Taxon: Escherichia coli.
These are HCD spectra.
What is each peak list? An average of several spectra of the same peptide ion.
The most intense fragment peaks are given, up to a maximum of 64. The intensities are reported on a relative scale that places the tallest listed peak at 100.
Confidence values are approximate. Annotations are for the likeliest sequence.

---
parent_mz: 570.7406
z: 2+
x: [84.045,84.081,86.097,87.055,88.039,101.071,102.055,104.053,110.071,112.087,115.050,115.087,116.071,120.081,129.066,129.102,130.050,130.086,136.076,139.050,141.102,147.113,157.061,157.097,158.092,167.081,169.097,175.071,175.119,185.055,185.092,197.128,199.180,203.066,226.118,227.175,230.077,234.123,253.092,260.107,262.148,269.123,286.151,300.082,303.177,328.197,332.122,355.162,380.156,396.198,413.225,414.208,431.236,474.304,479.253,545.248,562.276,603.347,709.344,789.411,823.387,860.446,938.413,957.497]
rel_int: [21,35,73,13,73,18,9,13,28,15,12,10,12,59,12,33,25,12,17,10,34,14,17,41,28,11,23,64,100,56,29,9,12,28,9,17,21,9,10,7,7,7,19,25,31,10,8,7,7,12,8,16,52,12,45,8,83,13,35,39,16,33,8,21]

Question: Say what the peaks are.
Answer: 175.119 y1 | 303.177 y2 | 431.236 y3 | 562.276 y4 | 709.344 y5 | 823.387 y6 | 938.413 y7 | 203.066 b2 | 158.092 y1-NH3 | 286.151 y2-NH3 | 413.225 y3-H2O | 414.208 y3-NH3 | 545.248 y4-NH3 | 185.055 b2-H2O | 300.082 b3-H2O | 88.039 a1 | 175.071 a2 | 230.077 DN internal | 260.107 MQ internal | 84.045 immonium Q-NH3 | 87.055 immonium N | 101.071 immonium Q | 104.053 immonium M | 112.087 immonium R-NH3 | 120.081 immonium F

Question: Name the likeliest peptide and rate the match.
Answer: DSDNFMQQR
P(correct): 0.99
Could also be: nothing close

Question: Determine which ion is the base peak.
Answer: m/z 175.119: y1, the last residue (R), charge 1+.

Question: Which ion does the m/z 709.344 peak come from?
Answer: At m/z 709.344 the ion is y5, which denotes the last 5 residues (FMQQR), charge 1+.